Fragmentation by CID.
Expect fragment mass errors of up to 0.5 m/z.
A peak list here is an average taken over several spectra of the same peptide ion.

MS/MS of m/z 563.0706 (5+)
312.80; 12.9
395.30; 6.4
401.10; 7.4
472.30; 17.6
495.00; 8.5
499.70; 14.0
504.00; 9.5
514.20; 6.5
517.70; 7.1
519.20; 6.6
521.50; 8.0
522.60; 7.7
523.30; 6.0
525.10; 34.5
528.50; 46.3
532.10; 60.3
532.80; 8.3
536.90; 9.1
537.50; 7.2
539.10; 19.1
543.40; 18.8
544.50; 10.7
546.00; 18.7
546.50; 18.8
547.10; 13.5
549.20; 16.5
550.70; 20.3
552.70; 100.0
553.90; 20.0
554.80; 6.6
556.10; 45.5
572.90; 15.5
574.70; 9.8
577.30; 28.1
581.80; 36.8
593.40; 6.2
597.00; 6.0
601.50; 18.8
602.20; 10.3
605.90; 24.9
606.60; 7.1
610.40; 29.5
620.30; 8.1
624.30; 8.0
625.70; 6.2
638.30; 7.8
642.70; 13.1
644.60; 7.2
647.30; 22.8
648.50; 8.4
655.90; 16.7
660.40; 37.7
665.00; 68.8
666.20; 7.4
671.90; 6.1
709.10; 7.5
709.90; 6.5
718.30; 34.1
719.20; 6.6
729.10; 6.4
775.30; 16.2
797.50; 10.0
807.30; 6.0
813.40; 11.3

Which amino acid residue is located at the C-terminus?
Arginine (R)

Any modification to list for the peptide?
Yes, as follows: oxidation on M4.

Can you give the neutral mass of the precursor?
Computed: 2810.317 Da. Method: (m/z − 1.00728) × 5.

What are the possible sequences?
GVAM(ox)NPVDHPHGGGNHQHVGHSTTVPR
Chance of being right: 0.99

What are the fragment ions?
472.30: y4+
532.10: b16+++
546.00: y10++
660.40: y6+
671.90: b14++
718.30: b21+++
729.10: b15++
797.50: y7+ or b16++

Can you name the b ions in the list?
b14, b15, b16 and b21.

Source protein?
Large ribosomal subunit protein uL2C (rpl803, P0CT72), residues 200 to 226 (shared; other genes: 2).

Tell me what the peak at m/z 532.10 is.
The ion at m/z 532.10 is b16+++, corresponding to the first 16 residues (GVAMNPVDHPHGGGNH), charge 3+.

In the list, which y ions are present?
y4, y6 and y10.